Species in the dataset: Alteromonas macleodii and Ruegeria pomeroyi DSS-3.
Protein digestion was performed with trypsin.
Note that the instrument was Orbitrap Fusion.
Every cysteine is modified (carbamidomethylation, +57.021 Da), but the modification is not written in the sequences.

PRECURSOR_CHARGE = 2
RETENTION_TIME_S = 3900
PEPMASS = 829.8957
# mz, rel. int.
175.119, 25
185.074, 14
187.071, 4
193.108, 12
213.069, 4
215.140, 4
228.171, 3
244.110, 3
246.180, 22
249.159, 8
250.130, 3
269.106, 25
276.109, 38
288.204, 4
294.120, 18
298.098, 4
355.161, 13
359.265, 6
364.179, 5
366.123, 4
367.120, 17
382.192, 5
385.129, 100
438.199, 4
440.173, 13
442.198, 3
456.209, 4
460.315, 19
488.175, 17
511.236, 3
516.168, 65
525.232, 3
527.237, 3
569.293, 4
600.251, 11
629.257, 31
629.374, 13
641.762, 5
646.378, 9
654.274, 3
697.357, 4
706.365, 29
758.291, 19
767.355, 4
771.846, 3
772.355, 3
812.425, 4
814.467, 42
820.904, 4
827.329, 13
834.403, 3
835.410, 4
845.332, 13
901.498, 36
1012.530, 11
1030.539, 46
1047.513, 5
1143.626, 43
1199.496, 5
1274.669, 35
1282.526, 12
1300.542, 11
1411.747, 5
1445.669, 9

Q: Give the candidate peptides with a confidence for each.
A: SCHMIESPAGETIVK
Probability: 0.99

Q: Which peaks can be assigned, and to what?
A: 187.071 is internal-GE; 215.140 is internal-TI; 228.171 is y2-H2O; 246.180 is y2; 269.106 is internal-HM; 298.098 is internal-CH; 355.161 is internal-PAGE; 359.265 is y3; 367.120 is b3-H2O; 382.192 is internal-HMI; 385.129 is b3; 456.209 is internal-PAGET; 460.315 is y4; 488.175 is a4; 511.236 is internal-HMIE; 516.168 is b4; 569.293 is internal-PAGETI; 600.251 is b11++; 629.257 is b5; 641.762 is b12-H2O++; 646.378 is y6; 697.357 is y13-H2O++; 706.365 is y13++; 758.291 is b6; 814.467 is y8; 820.904 is precursor-H2O++; 827.329 is b7-H2O; 845.332 is b7; 901.498 is y9; 1012.530 is y10-H2O; 1030.539 is y10; 1143.626 is y11; 1199.496 is b11; 1274.669 is y12; 1282.526 is b12-H2O; 1300.542 is b12; 1411.747 is y13